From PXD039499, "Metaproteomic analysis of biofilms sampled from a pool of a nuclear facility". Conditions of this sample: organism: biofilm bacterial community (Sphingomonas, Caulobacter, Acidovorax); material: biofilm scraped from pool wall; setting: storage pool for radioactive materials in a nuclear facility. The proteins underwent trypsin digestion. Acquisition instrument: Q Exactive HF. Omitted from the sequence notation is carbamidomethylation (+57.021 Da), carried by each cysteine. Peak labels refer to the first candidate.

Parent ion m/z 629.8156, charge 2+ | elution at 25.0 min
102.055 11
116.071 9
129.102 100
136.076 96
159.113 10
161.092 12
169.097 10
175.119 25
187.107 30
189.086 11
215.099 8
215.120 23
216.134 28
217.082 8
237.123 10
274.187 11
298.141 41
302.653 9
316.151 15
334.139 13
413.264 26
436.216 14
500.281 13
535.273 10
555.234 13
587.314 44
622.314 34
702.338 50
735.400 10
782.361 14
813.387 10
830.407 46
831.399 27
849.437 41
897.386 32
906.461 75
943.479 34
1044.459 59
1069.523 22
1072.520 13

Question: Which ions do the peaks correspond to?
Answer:
imm. E	102.055
a2	159.113
b2-H2O	169.097
y1	175.119
b2	187.107
y2	274.187
b3-H2O	298.141
b3	316.151
y4	500.281
y5	587.314
y6	702.338
y7	830.407
y8	943.479
y9	1072.520

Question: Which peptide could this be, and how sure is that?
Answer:
#1 VSELQDSPEVR, confident

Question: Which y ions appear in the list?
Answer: y1, y2, y4, y5, y6, y7, y8 and y9.

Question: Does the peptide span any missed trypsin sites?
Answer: Count: 0.